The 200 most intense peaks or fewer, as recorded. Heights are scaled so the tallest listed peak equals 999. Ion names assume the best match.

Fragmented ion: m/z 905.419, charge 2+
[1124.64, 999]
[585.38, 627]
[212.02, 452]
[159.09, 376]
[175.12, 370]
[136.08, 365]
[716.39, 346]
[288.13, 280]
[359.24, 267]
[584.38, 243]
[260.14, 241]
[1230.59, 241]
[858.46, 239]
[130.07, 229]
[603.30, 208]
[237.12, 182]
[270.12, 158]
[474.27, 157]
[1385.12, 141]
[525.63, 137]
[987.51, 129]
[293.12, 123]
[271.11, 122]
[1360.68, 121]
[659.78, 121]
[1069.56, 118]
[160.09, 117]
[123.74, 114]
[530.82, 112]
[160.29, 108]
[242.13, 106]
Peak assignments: 175.12 = y1 +R, 359.24 = y3 +AL, 474.27 = y4 +D, 603.30 = y5 +E, 716.39 = y6 +I, 858.46 = y8 +AA, 987.51 = y9 +E, 1230.59 = y11 +NE, 288.13 = b2 +WT, 270.12 = b2-H2O, 260.14 = a2, 136.08 = Y immonium, 159.09 = W immonium, 160.09 = W immonium isotope
Likeliest peptide: WTYENEEAAIEDALR
Confidence: 99%
Modified residues: none
Calculated mass: 1808.8217 Da
Share of listed intensity explained: 46%
Bonds covered: 9 of 14
Species: Bacillus subtilis
Peptide ends: one end was not made by the enzyme
Order taken from the database: W1-T2, Y3-E4, N5-E6, A13-L14

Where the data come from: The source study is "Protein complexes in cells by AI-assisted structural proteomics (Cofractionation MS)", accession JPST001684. The sample comes from Bacillus subtilis subsp. subtilis str. 168. Recorded for this sample: strain: 168. Digestion of the proteins employed trypsin. The measurements were made on Q Exactive.